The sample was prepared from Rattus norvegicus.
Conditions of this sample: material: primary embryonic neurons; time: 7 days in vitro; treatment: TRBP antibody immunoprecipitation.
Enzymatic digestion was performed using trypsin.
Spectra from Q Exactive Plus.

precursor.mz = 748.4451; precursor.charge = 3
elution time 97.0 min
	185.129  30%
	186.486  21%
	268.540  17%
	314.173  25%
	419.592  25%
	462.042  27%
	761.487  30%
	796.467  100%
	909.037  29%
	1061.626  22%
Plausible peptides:
#1 IAELLETVTLVHKPVSLQPR - 90%
Chemical formula: C102H175N27O29; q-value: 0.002; Organism: Rattus norvegicus; Observed mass: 2242.313 Da; Residues the ladder does not order: I1-A2, L5-V11, H12-K13, P14-R20
Explained peaks:
b2: 185.13
b3: 314.17
y7: 796.47
y16++: 909.04
y9: 1061.63